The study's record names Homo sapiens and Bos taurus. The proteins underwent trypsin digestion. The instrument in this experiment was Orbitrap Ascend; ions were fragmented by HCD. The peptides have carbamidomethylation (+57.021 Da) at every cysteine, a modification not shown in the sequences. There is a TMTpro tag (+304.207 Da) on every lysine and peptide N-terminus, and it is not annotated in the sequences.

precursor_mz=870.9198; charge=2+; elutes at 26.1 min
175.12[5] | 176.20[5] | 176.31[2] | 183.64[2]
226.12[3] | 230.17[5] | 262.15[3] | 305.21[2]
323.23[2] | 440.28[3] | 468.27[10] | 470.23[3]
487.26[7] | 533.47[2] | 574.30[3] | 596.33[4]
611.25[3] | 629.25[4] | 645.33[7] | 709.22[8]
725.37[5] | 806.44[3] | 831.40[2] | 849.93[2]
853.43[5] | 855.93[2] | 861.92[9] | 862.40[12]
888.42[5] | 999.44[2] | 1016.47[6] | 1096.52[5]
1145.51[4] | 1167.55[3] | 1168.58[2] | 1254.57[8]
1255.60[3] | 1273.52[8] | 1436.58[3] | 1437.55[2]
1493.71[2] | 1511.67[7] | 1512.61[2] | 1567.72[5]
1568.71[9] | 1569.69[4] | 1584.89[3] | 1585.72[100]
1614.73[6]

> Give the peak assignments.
{"precursor-NH3²⁺": 862.40, "b1": 468.27, "precursor-H2O²⁺": 861.92, "b9": 1254.57, "y6": 645.33, "y4": 487.26, "y10": 1016.47, "b3": 725.37, "b4": 853.43, "y9": 888.42, "y1": 175.12, "b7": 1096.52, "y11": 1145.51, "b2": 596.33, "a1": 440.28, "y5": 574.30, "y4-NH3": 470.23, "b8": 1167.55, "y2": 262.15, "y8": 831.40, "y10-NH3": 999.44}

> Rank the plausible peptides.
#1 YQEQGGEASPQSR [0.99]

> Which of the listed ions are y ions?
y1, y2, y4, y5, y6, y8, y9, y10 and y11.

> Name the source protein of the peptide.
Isoform 2 of Drebrin-like protein (DBNL, Q9UJU6-2, Homo sapiens), residues 224 to 236; number of other genes with the same peptide: 2.